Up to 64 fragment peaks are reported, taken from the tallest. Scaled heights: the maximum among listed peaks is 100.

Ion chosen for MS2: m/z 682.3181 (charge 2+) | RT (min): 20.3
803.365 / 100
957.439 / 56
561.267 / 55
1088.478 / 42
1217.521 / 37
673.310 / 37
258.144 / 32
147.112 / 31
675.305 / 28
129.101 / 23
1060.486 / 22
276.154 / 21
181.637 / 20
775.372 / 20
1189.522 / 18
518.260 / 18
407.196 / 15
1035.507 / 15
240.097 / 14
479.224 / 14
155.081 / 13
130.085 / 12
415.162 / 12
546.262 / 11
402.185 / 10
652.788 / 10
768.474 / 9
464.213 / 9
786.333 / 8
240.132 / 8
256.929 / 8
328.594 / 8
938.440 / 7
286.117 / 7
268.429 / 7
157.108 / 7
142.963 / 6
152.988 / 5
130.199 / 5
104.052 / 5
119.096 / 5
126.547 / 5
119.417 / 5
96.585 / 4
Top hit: RPYEEQPGMEK 0.99
Modified residues: none
Calculated monoisotopic mass: 1362.6238 Da
Error: -1.6 ppm
Precursor neutral mass: 1362.622 Da
Fragment assignments:
147.112,y1
276.154,y2
407.196,y3
464.213,y4
561.267,y5
546.262,b4
675.305,b5
803.365,b6
402.185,b6 2+
957.439,b8
479.224,b8 2+
1088.478,b9
1217.521,b10
129.101,y1-H2O
130.085,y1-NH3
258.144,y2-H2O
1189.522,y10-H2O
786.333,b6-NH3
775.372,a6
1060.486,a9
673.310,parent-H2O 2+
155.081,int(PG)
415.162,int(PGME)
104.052,imm(M)

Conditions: The material is from Arabidopsis thaliana. Recorded for this sample: genotype: DCS2 overexpression (YFP tag); treatment: immunoprecipitation bait DCS2 (YFP tag). Enzyme: trypsin. Fragmentation: HCD; instrument: Orbitrap Fusion.